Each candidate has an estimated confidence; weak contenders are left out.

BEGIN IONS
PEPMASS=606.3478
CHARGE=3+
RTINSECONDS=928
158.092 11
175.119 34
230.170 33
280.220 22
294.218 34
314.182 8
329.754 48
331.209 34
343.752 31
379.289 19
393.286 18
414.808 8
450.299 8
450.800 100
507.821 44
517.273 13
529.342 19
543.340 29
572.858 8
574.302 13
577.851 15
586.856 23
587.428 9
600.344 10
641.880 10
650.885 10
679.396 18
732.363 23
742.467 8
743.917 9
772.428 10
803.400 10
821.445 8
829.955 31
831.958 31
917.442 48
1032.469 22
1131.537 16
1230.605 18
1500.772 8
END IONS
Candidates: {"[+229.1629]-K[+229.1629]VVDNASQGEGVR": "very strong"}
Molecular formula: C71[13C]8H135N21[15N]2O25
Calculated monoisotopic mass: 1816.0209 Da
Share of listed intensity explained: 73%
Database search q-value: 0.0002
Peak annotations:
  175.12 y1
  331.21 y3
  517.27 y5
  732.36 y7
  803.40 y8
  917.44 y9
  1032.47 y10
  1131.54 y11
  1230.61 y12
  587.43 b1
  294.22 b1^2
  343.75 b2^2
  393.29 b3^2
  450.80 b4^2
  507.82 b5^2
  543.34 b6^2
  586.86 b7^2
  650.89 b8^2
  679.40 b9^2
  743.92 b10^2
  772.43 b11^2
  158.09 y1-NH3
  314.18 y3-NH3
  577.85 b7-H2O^2
  641.88 b8-H2O^2
  600.34 precursor-H2O^3
  230.17 intact tag

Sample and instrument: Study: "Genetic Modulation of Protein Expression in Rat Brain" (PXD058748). The sample was obtained from Rattus norvegicus. The sample: material: whole brain. The peptides come from proteins digested with trypsin. Fragmentation by HCD; spectra measured on Orbitrap Fusion.